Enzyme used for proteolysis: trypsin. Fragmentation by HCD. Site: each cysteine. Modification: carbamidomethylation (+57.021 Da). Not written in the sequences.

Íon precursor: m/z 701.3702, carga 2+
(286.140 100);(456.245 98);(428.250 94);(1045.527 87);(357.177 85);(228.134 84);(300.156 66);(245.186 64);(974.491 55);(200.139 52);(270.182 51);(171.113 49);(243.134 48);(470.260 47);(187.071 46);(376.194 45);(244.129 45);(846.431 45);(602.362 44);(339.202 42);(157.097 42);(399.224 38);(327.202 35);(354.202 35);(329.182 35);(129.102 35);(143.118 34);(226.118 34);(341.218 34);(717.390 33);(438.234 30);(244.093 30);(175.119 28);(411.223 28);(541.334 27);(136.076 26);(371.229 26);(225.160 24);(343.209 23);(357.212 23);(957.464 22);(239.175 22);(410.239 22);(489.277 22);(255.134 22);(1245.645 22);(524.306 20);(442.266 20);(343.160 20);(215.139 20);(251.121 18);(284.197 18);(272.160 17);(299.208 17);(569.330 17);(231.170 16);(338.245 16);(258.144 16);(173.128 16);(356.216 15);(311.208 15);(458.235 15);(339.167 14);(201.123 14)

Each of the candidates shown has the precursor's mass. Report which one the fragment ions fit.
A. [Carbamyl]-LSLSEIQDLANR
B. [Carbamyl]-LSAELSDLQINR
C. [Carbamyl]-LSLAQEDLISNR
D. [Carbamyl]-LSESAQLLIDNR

C - [Carbamyl]-LSLAQEDLISNR. Counting the matched b and y ions gives 6 for A, 4 for B, 13 for C and 4 for D.

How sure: high
Ion assignments:
428.250,b4
1045.527,y9
974.491,y8
376.194,y3
244.129,b2
846.431,y7
602.362,y5
339.202,b3-H2O
157.097,b1
129.102,a1
226.118,b2-H2O
717.390,y6
175.119,y1
357.212,b3
957.464,y8-NH3
410.239,b4-H2O
489.277,y4
1245.645,y11
272.160,int. SLA